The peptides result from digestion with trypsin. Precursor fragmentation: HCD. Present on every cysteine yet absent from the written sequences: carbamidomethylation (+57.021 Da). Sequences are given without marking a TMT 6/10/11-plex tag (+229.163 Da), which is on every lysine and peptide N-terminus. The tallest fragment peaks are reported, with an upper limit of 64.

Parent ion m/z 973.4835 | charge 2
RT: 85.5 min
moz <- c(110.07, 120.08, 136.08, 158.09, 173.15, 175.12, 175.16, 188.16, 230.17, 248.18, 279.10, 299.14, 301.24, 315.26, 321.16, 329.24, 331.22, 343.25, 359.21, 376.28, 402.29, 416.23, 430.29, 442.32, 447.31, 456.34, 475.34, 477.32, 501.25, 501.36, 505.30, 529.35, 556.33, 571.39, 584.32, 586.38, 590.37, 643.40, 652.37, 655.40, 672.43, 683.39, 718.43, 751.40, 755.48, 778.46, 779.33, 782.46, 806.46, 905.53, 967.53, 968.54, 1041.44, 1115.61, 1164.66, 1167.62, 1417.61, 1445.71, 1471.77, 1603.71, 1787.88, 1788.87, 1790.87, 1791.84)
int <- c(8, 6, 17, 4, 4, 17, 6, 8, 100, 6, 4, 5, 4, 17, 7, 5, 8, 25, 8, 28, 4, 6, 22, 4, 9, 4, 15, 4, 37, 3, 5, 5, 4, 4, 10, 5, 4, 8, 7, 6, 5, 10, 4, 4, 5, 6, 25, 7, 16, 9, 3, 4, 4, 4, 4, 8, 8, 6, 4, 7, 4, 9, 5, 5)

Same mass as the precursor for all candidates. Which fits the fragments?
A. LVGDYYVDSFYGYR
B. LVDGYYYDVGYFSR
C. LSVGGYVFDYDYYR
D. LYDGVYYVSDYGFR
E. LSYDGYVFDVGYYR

Best fit: C
For the b and y ions, the match counts are 4 for A, 4 for B, 15 for C, 3 for D and 6 for E.

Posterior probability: 99%
Ion assignments: imm F = 120.08, imm Y = 136.08, y1-NH3 = 158.09, y1 = 175.12, intact tag = 230.17, internal-DY = 279.10, a1 = 315.26, y2-NH3 = 321.16, b1 = 343.25, a2 = 402.29, b2 = 430.29, y3 = 501.25, a3 = 501.36, b3 = 529.35, b4 = 586.38, b5 = 643.40, a6 = 778.46, y5 = 779.33, b6 = 806.46, b7 = 905.53, y7 = 1041.44, b9 = 1167.62, y11 = 1417.61, b11 = 1445.71, y13 = 1603.71